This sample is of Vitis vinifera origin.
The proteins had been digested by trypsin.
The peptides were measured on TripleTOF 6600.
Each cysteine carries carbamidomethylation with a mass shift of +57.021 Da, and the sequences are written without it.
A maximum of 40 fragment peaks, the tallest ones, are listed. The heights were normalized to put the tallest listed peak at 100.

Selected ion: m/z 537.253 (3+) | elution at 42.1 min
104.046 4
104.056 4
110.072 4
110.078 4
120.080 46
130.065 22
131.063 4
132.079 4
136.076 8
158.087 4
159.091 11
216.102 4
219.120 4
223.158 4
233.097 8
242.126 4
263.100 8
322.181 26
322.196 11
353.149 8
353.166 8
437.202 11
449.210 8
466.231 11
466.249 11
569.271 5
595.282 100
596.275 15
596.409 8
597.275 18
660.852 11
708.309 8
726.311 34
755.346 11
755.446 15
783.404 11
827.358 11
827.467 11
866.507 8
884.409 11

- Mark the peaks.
  y2+ +FR 322.181, y3+ +D 437.202, y5+ +GT 595.282, y6+ +M 726.311, y7+ +T 827.358, b2+ +TN 216.102, b3+ +H 353.149, b4+ +I 466.249, b5+ +M 597.275, b7+ +WT 884.409, y1-NH3+ 158.087, y6-H2O+ 708.309, b4-NH3+ 449.210, a5+ 569.271, int DF 263.100, imm H 110.072, imm F 120.080, imm W 159.091, y5+ M+1 596.275

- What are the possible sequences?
  TNHIMWTMGTDFR 0.90

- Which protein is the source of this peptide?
  Alpha-mannosidase (VIT_14s0068g01110, D7SVH6), residues 279 to 291.

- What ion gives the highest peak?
  The peak at m/z 595.282 comes from y5+, that is, the last 5 residues (GTDFR), charge 1+.

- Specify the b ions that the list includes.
  b2, b3, b4, b5 and b7.

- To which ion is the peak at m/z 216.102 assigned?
  You are looking at b2+ at m/z 216.102, which corresponds to the first 2 residues (TN), charge 1+.